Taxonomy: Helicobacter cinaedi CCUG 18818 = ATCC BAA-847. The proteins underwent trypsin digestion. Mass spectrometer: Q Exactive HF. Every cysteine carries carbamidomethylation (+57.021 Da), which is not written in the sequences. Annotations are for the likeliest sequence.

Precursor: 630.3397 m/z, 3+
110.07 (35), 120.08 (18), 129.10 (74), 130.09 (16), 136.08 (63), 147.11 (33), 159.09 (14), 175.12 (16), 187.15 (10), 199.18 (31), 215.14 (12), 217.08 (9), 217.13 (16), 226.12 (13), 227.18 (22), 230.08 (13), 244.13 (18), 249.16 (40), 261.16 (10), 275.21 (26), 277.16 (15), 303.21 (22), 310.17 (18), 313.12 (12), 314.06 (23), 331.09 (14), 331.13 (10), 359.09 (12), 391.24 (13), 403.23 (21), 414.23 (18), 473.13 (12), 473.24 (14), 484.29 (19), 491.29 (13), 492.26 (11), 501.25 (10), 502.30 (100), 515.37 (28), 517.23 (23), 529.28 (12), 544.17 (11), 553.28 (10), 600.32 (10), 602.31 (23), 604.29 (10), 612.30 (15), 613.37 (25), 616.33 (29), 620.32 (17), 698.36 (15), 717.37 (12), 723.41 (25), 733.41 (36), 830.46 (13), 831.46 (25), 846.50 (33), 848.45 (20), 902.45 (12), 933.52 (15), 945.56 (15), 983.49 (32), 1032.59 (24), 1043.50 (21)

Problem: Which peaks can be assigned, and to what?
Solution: 147.11 y1; 275.21 y2; 491.29 y4; 620.32 y5; 733.41 y6; 846.50 y7; 945.56 y8; 723.41 y12++; 830.46 y14++; 230.08 b3; 331.13 b4; 1043.50 b10; 129.10 y1-H2O; 130.09 y1-NH3; 602.31 y5-H2O; 313.12 b4-H2O; 414.23 int ADKV; 501.25 int WADK; 159.09 imm W

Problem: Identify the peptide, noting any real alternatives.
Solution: GGDTLWADKVIIETDKK [0.99]

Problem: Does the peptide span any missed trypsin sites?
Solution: 2: after K9 and K16.

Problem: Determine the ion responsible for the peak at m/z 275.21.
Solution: Ion: y2. m/z: 275.21. Corresponds to the last 2 residues (KK), charge 1+.

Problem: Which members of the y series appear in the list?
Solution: y1, y2, y4, y5, y6, y7, y8, y12 and y14.

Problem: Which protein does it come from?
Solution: Lipopolysaccharide transport periplasmic protein LptA (lptA, A0AAI8MQY0), residues 52 to 68.